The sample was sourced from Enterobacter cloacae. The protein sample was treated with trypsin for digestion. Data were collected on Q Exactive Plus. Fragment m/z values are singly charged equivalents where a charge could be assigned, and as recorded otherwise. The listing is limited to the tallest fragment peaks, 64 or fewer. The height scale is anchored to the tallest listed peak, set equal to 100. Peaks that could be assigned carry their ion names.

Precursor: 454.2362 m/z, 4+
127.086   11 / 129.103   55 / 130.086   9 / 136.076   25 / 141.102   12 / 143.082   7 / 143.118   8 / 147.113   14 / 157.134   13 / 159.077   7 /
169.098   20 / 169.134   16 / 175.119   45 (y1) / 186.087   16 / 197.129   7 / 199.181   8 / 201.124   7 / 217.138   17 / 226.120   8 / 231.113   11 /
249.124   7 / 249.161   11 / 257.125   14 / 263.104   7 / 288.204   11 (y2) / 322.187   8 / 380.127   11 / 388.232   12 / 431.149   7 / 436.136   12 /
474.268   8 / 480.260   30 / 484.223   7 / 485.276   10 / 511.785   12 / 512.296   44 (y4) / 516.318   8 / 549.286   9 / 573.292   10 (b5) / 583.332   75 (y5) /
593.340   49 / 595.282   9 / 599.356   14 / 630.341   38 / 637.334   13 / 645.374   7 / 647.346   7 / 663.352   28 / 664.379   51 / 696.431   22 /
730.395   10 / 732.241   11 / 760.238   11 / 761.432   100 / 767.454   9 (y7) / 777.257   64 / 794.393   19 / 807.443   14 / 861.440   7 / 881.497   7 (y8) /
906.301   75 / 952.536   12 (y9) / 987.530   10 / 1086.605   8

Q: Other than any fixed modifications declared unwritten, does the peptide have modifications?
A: Yes, it has oxidation on M6.

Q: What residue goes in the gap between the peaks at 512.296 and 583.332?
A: A gap of 71.036 fits alanine (A), residue mass 71.037.

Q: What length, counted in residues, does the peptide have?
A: The peptide has 17 residues.

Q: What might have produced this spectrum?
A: LKSEDM[+15.9949]AAANALASHLR
Assignment confidence: secure, 99%